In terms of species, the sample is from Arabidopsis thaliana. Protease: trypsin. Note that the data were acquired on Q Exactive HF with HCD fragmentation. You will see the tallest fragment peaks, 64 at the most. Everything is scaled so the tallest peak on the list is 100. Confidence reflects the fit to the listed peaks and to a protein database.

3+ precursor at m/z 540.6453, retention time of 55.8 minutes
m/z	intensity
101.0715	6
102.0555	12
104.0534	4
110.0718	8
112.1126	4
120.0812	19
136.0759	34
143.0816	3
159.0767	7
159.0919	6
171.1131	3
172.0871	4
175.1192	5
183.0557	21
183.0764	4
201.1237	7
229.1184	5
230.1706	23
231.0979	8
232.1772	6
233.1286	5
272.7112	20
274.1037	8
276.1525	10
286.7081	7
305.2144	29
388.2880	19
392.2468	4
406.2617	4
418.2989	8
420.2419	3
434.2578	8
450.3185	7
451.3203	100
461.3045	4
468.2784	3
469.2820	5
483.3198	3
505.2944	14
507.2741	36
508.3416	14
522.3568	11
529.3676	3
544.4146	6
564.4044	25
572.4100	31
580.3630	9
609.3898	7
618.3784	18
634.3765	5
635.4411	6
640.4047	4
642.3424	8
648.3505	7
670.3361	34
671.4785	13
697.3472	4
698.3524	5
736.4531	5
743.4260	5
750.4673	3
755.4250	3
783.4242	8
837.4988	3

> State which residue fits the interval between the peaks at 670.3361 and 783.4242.
Difference 113.0881, in line with leucine or isoleucine (L/I) (residue mass 113.0841).

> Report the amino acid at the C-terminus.
K, lysine.

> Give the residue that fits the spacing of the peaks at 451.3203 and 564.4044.
The two peaks differ by 113.0841; this matches leucine or isoleucine (L/I), residue mass 113.0841.

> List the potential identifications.
(+304.21)-SDYITGDIK(+304.21)
Confidence: confident, 99%
Next best: none

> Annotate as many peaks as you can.
imm(Y)	136.0759
int. TGD	274.1037
whole tag	305.2144
b1	392.2468
y1	451.3203
b2	507.2741
y2	564.4044
a3	642.3424
b3	670.3361
y4	736.4531
a4	755.4250
b4	783.4242
y5	837.4988

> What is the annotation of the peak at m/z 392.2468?
For m/z 392.2468, the assignment is b1: the first residue (S), charge 1+.

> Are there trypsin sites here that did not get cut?
Count: 0.

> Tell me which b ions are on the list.
b1, b2, b3 and b4.

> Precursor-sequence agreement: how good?
Taking 540.6427 as the calculated m/z, the error equals +4.8 ppm.